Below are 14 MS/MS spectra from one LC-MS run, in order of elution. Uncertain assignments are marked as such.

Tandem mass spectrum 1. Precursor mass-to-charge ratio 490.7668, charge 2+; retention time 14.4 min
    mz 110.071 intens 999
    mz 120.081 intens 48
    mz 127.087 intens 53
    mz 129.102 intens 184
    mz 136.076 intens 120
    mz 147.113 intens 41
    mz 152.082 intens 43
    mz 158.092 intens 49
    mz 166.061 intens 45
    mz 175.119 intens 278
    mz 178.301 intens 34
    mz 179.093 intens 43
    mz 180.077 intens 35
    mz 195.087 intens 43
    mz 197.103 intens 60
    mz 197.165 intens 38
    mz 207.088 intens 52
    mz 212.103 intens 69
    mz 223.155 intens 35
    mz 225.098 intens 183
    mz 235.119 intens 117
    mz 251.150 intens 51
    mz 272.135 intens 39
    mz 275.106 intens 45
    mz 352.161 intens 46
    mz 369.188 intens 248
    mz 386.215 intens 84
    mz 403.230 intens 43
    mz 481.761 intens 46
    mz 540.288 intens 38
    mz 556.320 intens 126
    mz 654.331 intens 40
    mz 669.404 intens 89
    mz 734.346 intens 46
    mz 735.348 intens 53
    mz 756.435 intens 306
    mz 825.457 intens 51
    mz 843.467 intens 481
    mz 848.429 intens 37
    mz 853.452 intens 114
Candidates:
1. HSSLGLPNR, 99%
Calculated mass: 979.5199 Da; Intensity explained: 69%; Specificity: one end was not made by the enzyme
Peaks accounted for:
110.071 → imm H
843.467 → y8
756.435 → y7
175.119 → y1
369.188 → y3-NH3
225.098 → b2
556.320 → y5
669.404 → y6
386.215 → y3
212.103 → int PN
197.103 → a2
207.088 → b2-H2O
825.457 → y8-H2O
158.092 → y1-NH3
481.761 → p-H2O^2+
272.135 → y2-NH3

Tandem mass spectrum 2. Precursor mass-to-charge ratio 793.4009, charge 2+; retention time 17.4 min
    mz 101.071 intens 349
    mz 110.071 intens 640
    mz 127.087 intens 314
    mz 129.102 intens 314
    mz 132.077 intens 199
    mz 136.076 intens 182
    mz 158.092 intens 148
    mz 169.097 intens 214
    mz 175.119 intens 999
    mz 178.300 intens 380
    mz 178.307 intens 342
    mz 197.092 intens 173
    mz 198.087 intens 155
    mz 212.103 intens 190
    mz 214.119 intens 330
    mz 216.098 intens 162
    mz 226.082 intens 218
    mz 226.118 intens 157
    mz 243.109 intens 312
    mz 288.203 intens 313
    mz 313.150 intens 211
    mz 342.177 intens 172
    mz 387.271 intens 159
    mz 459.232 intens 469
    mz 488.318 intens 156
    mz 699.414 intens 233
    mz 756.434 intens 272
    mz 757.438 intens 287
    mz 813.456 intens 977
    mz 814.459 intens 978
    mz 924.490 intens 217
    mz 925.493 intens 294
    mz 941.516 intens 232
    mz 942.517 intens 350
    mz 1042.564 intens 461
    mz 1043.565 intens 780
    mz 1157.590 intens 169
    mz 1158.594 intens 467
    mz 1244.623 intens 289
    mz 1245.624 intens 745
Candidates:
1. VNQSDTQGGPNTVLR, 99%
Calculated mass: 1584.7856 Da; Intensity explained: 52%; Source protein: RRM domain-containing protein (O3P69_020050, A0AAW0TKU6); Species: Scylla paramamosain; Specificity: one end was not made by the enzyme
Peaks accounted for:
175.119 → y1
814.459 → y8 isotope
813.456 → y8
1042.564 → y10
101.071 → imm Q
214.119 → b2
288.203 → y2
243.109 → int QGG
1244.623 → y12
756.434 → y7
699.414 → y6
941.516 → y9
924.490 → y9-NH3
313.150 → int PNT
212.103 → int GGP
197.092 → b2-NH3
342.177 → b3
1157.590 → y11
387.271 → y3
488.318 → y4
158.092 → y1-NH3

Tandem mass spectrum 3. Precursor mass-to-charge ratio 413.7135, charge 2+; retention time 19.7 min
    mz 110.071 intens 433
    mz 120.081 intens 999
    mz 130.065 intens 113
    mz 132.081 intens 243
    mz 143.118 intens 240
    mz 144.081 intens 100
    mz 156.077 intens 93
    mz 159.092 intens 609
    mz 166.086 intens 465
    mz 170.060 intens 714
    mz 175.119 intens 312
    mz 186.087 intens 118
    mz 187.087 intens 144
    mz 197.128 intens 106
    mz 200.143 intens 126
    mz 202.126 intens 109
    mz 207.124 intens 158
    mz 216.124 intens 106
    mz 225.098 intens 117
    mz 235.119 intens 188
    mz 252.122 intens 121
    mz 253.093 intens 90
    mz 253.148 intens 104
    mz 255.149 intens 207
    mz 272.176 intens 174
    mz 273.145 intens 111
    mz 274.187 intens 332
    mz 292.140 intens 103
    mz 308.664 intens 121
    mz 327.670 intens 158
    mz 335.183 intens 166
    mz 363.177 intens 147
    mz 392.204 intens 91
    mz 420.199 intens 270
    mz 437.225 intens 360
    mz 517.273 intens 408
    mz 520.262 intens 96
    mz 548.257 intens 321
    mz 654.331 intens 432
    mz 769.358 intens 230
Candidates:
1. AGPHGQLF, 95%
Calculated mass: 825.4133 Da; Intensity explained: 32%; Specificity: one end was not made by the enzyme
Peaks accounted for:
120.081 → imm F
166.086 → y1
110.071 → imm H
548.257 → b6
420.199 → b5
335.183 → a4
363.177 → b4
292.140 → int GPH
520.262 → a6
392.204 → a5

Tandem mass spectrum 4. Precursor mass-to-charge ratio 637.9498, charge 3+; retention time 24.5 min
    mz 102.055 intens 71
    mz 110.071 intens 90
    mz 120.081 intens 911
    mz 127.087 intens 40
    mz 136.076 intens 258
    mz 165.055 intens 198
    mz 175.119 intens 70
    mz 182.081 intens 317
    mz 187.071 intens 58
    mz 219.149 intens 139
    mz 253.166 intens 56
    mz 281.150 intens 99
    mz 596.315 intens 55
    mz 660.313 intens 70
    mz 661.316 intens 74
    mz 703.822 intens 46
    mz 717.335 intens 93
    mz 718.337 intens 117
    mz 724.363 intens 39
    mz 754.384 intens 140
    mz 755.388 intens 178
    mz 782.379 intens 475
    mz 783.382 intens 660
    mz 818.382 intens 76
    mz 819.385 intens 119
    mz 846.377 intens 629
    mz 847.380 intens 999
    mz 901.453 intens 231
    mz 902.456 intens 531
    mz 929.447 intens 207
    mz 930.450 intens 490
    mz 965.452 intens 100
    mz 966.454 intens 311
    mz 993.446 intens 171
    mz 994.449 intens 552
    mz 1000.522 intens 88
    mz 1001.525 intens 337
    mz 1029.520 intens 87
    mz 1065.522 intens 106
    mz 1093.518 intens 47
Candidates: no confident match

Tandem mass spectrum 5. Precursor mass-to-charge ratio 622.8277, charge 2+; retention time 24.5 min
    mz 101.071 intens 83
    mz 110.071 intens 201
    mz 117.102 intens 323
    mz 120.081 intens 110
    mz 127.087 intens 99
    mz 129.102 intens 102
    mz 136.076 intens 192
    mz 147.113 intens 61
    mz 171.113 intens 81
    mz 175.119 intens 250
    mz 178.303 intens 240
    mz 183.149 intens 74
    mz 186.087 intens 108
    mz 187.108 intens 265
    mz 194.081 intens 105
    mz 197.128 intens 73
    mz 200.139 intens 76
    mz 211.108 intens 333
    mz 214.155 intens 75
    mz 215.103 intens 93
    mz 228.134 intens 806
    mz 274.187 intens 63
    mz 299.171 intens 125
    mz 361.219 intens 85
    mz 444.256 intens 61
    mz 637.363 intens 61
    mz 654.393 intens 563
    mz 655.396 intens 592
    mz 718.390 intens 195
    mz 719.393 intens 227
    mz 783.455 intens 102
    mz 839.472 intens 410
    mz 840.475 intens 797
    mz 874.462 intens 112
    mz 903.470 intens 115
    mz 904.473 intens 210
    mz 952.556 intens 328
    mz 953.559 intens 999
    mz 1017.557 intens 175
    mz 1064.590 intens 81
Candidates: unidentified

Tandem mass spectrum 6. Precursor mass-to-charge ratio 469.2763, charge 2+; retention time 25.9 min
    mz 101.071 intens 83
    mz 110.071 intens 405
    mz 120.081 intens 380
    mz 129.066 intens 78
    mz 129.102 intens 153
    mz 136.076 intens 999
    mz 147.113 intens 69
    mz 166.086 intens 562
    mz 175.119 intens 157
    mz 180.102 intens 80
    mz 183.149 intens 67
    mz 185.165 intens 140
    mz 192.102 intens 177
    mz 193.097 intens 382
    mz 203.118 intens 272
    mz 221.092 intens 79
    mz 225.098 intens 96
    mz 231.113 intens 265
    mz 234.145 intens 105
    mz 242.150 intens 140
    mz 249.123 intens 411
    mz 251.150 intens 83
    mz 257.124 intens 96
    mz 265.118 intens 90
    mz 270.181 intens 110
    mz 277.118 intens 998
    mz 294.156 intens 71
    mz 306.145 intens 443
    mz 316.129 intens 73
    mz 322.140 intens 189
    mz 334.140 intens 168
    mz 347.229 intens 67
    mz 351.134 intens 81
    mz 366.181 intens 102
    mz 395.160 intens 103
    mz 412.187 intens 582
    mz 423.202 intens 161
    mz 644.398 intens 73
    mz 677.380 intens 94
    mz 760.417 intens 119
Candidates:
1. [Carbamyl]-IHSPILSK, 30%
Peaks accounted for:
110.071 → imm H
129.102 → a1
270.181 → y5-H2O^2+
234.145 → y2
644.398 → y6
294.156 → b2
147.113 → y1
347.229 → y3

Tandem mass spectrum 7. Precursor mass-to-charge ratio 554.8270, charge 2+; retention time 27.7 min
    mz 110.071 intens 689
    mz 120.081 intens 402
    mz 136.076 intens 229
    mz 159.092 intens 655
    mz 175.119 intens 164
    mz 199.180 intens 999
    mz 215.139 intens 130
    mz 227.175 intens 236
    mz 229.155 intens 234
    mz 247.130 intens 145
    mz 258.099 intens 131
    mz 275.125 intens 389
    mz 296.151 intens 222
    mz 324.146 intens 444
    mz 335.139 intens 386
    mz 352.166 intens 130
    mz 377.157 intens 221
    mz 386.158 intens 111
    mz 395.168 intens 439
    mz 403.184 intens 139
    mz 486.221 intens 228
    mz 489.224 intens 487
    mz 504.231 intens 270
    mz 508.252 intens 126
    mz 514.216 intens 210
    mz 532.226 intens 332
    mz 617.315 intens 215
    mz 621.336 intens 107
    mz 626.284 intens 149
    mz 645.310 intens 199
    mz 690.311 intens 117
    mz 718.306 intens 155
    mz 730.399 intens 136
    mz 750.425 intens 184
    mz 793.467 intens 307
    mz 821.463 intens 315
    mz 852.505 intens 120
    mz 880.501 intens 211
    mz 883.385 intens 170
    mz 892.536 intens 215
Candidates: no reliable match

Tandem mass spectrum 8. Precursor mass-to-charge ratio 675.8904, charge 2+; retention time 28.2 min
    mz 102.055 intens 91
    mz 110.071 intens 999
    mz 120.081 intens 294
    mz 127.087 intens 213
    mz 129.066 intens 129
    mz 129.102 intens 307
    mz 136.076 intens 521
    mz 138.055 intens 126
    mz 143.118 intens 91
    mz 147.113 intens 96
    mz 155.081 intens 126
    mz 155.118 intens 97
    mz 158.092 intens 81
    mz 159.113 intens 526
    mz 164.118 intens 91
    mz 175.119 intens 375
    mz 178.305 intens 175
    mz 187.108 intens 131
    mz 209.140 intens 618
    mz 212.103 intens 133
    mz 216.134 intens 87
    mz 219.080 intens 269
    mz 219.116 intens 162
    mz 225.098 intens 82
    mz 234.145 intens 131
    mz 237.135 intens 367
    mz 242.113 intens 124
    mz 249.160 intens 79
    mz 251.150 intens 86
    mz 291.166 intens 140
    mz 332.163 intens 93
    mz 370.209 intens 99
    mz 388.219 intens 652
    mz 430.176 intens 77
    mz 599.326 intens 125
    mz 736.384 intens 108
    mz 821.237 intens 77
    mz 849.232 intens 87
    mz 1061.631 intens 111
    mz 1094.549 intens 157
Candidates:
1. HVK[Carbamyl]IEVTLPGSK, 35%
Peaks accounted for:
110.071 → imm H
388.219 → y4
209.140 → a2
237.135 → b2
129.102 → y1-H2O
291.166 → y3
234.145 → y2
242.113 → int PGS
370.209 → y4-H2O
147.113 → y1
102.055 → imm E
216.134 → y2-H2O

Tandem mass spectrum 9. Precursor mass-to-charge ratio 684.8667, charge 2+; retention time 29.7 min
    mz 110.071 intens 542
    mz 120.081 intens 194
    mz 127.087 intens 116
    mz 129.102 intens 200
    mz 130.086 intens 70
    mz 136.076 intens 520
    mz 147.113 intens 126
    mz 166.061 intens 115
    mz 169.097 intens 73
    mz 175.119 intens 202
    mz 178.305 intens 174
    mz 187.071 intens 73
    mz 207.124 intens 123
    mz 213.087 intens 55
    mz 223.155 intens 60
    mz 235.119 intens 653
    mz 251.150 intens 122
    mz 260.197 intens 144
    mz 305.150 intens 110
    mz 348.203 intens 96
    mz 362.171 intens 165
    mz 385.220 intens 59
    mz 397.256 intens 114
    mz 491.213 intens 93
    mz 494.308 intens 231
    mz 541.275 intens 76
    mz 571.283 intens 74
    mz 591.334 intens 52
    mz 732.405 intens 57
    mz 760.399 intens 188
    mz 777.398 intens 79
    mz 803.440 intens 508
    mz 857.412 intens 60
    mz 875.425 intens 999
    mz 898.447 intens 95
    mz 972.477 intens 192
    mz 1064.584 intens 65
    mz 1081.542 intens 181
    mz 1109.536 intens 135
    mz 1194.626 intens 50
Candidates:
1. [Formyl]-IYGEIRDPHLK, 90%
Calculated mass: 1367.7197 Da; Intensity explained: 75%; Source protein: Tyrosinase copper-binding domain-containing protein (O3P69_015072, A0AAW0T4A0); Species: Scylla paramamosain
Peaks accounted for:
875.425 → b7
235.119 → int PH
110.071 → imm H
136.076 → imm Y
494.308 → y4
129.102 → y1-H2O
972.477 → b8
760.399 → b6
1081.542 → a9
362.171 → b3
260.197 → y2
1109.536 → b9
147.113 → y1
207.124 → int PH-CO
251.150 → int HL
397.256 → y3
305.150 → b2
348.203 → int PHL
491.213 → b4
187.071 → int GE
130.086 → y1-NH3
1064.584 → y9
223.155 → int HL-CO
857.412 → b7-H2O
385.220 → int IRD
732.405 → a6
213.087 → int DP

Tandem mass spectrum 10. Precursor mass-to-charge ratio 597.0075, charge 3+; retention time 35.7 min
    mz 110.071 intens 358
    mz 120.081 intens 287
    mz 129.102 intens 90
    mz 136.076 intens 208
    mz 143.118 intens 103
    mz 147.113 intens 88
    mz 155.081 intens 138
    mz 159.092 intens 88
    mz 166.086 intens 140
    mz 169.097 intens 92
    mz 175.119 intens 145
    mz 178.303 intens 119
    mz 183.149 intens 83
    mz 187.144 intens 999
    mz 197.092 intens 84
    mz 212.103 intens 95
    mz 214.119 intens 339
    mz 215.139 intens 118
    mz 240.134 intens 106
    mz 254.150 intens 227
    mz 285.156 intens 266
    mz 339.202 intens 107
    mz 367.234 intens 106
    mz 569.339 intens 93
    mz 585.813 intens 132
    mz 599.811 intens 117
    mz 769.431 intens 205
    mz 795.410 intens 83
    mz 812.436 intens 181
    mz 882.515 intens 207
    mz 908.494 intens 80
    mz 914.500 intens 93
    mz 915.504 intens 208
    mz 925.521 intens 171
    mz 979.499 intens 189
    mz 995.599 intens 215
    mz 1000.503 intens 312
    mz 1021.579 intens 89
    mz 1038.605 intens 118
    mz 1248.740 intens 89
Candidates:
1. VNAVNPGVIITEVHK[Carbamyl]R, 35%
Peaks accounted for:
110.071 → imm H
214.119 → b2
285.156 → b3
254.150 → int PGV
812.436 → y6
925.521 → y7
175.119 → y1
1038.605 → y8
367.234 → int PGVI
569.339 → y9^2+
1021.579 → y8-NH3
197.092 → b2-NH3
795.410 → y6-NH3
908.494 → y7-NH3

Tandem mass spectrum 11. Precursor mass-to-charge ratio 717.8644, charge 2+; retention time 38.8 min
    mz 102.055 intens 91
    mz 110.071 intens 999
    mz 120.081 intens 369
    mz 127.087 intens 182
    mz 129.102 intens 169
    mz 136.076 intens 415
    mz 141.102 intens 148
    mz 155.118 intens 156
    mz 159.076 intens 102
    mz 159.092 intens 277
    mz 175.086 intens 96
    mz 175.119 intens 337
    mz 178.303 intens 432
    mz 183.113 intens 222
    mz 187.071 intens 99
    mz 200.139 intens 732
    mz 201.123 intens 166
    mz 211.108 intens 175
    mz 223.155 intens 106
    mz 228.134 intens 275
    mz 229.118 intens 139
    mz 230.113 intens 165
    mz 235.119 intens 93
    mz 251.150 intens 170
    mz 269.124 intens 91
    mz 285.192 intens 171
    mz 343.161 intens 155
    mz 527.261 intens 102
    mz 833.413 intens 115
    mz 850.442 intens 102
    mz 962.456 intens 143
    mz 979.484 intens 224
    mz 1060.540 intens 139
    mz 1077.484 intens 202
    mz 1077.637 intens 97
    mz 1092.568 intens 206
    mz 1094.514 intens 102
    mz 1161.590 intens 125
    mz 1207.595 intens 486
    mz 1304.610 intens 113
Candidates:
1. NLDIERPSYTNL, 90%
Calculated mass: 1433.7151 Da; Intensity explained: 37%; Specificity: one end was not made by the enzyme
Peaks accounted for:
200.139 → a2
1207.595 → y10
136.076 → imm Y
228.134 → b2
979.484 → y8
1092.568 → y9
211.108 → b2-NH3
343.161 → b3
962.456 → y8-NH3
229.118 → y2-NH3
833.413 → y7-NH3
850.442 → y7
102.055 → imm E

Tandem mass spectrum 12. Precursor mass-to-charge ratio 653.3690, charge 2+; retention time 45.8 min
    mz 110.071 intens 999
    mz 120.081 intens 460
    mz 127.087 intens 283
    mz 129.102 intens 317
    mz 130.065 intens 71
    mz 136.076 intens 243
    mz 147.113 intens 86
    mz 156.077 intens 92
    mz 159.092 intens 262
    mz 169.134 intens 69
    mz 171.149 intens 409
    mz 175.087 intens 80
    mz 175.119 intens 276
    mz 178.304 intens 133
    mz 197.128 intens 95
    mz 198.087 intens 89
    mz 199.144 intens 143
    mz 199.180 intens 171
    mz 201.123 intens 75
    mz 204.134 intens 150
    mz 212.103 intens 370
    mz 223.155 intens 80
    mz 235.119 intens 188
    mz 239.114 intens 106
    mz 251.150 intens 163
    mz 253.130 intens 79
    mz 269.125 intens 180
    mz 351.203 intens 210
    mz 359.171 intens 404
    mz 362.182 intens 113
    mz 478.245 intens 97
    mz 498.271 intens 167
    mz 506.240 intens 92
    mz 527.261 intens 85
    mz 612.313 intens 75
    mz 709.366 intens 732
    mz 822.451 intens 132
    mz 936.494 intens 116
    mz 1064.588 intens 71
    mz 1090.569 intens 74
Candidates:
1. VVK[Carbamyl]NLPNFFGK, 90%
Calculated mass: 1304.7241 Da; Intensity explained: 44%
Peaks accounted for:
709.366 → y6
120.081 → imm F
171.149 → a2
359.171 → int PNF
129.102 → y1-H2O
351.203 → y3
498.271 → y4
204.134 → y2
199.144 → b2
822.451 → y7
936.494 → y8
506.240 → int PNFF
147.113 → y1
612.313 → y5
1090.569 → y9-NH3

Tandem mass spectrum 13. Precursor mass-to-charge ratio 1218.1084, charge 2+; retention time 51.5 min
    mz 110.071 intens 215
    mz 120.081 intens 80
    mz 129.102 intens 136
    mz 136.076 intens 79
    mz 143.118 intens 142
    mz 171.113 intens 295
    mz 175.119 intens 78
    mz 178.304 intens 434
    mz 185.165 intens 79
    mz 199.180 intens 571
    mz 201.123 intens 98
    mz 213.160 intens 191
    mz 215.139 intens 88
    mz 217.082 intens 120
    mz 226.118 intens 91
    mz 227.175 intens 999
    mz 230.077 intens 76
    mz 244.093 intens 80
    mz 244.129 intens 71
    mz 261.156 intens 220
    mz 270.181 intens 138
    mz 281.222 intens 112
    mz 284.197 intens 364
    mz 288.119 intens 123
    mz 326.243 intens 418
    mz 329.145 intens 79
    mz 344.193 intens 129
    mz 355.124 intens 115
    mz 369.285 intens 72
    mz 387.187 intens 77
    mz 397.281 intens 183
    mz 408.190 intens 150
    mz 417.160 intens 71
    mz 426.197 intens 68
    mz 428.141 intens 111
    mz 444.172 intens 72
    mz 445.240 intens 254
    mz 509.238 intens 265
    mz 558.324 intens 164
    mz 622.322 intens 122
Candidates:
1. LLVAVTDAEQDVNDESIITM[Oxidation]NK as its M+1 isotope, 90%
Calculated mass: 2433.1945 Da; Intensity explained: 81%; Source protein: Cryptocyanin (O3P69_003807, A0AAW0UFM7); Species: Scylla paramamosain
Peaks accounted for:
227.175 → b2
199.180 → a2
326.243 → b3
284.197 → int LVA
171.113 → int VA
509.238 → y4
445.240 → y4-CH4SO
261.156 → y2
213.160 → int LV
397.281 → b4
558.324 → y5-CH4SO
408.190 → y3
143.118 → int VA-CO
270.181 → int VAV
129.102 → y1-H2O
344.193 → y3-CH4SO
288.119 → int TDA
622.322 → y5
217.082 → int TD
201.123 → int VT
215.139 → int IT
244.093 → int QD
185.165 → int LV-CO
329.145 → int AEQ
387.187 → int AVTD
230.077 → int ND
369.285 → a4
444.172 → int DAEQ
417.160 → int TDAE
244.129 → y2-NH3

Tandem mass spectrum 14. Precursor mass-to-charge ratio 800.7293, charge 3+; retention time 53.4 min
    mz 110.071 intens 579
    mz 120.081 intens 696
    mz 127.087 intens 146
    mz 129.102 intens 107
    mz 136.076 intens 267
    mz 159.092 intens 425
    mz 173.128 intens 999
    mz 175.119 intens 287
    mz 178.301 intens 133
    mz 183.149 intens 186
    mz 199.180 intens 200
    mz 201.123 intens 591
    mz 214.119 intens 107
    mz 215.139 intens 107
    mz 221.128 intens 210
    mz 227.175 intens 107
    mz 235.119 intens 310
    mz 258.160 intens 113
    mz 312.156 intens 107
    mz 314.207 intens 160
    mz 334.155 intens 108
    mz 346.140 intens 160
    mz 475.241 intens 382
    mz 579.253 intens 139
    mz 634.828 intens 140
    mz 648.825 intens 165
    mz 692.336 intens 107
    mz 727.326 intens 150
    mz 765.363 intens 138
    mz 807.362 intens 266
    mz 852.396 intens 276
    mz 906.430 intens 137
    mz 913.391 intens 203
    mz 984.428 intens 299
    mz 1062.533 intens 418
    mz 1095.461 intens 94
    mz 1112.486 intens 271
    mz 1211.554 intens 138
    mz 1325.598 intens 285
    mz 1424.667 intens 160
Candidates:
1. SILLDTFWVNVQAGEHDYHR, 99%
Calculated mass: 2399.1658 Da; Intensity explained: 66%; Specificity: one end was not made by the enzyme
Peaks accounted for:
173.128 → a2
120.081 → imm F
201.123 → b2
110.071 → imm H
159.092 → imm W
475.241 → y3
984.428 → y8
175.119 → y1
1325.598 → y11
1112.486 → y9
136.076 → imm Y
913.391 → y7
199.180 → int IL-CO
1424.667 → y12
314.207 → b3
727.326 → y5
1211.554 → y10
334.155 → int FW
214.119 → int VN
227.175 → int IL
1095.461 → y9-NH3

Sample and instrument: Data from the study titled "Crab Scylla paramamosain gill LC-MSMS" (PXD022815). The sample was prepared from Scylla paramamosain. The sample was digested using trypsin. Peptides were fragmented with HCD and the spectra were recorded on Orbitrap Fusion Lumos.